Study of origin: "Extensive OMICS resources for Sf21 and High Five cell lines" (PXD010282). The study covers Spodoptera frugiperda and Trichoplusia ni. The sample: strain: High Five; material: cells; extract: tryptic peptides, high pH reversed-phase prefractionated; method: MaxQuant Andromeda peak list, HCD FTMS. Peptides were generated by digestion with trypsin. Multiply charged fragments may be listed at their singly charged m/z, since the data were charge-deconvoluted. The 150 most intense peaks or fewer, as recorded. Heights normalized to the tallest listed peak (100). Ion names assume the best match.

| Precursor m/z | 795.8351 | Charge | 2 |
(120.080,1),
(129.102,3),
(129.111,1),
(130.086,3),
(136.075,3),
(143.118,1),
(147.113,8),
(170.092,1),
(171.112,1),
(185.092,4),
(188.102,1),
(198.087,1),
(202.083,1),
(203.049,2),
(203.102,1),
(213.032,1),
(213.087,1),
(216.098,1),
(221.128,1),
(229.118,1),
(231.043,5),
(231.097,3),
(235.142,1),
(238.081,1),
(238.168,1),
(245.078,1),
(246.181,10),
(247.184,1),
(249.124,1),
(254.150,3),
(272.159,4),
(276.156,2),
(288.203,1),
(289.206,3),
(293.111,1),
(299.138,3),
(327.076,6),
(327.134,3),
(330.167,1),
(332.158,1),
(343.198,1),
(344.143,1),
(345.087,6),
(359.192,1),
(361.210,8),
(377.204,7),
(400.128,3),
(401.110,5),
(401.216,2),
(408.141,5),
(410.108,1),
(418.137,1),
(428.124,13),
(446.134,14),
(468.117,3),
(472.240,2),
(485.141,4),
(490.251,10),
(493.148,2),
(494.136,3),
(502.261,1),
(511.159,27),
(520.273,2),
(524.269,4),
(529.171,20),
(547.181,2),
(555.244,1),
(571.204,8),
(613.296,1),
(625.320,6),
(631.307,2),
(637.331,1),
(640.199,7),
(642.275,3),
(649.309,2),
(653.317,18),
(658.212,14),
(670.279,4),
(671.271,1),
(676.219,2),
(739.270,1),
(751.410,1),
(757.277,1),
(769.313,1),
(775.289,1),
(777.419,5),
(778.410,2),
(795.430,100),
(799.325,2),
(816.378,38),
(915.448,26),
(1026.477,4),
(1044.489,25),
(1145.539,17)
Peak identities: 816.378 (y6+), 915.448 (y7+), 1044.489 (y8+), 529.171 (b5-H2O+), 653.317 (y5+), 1145.539 (y9+), 446.134 (b4+), 658.212 (b6-H2O+), 428.124 (b4-H2O+), 490.251 (y4+), 246.181 (y2+), 571.204 (internal-YYED), 361.210 (y3+), 147.113 (y1+), 345.087 (b3+), 327.076 (b3-H2O+), 231.043 (b2+), 408.141 (internal-YED), 1026.477 (y8-H2O+), 185.092 (internal-TT-H2O), 231.097 (internal-TE), 130.086 (y1-NH3+), 136.075 (immonium Y), 129.102 (y1-H2O+), 327.134 (internal-YY), 299.138 (internal-YY-CO), 676.219 (b6+), 472.240 (y4-H2O+), 547.181 (b5+), 203.049 (a2+), 418.137 (a4+), 293.111 (internal-YE), 775.289 (b7+), 213.032 (b2-H2O+), 757.277 (b7-H2O+), 555.244 (internal-EVYY), 330.167 (internal-TEV), 198.087 (internal-NT-H2O), 203.102 (internal-TT), 229.118 (internal-EV), 245.078 (internal-ED), 343.198 (y3-H2O+), 344.143 (internal-EDV), 247.184 (y2+ isotope), 188.102 (internal-NT-CO), 216.098 (internal-NT), 213.087 (internal-TE-H2O), 202.083 (internal-SN)
ID: C(+39.99)SNTTEVYYEDVK (75%); alternatively something else (25%)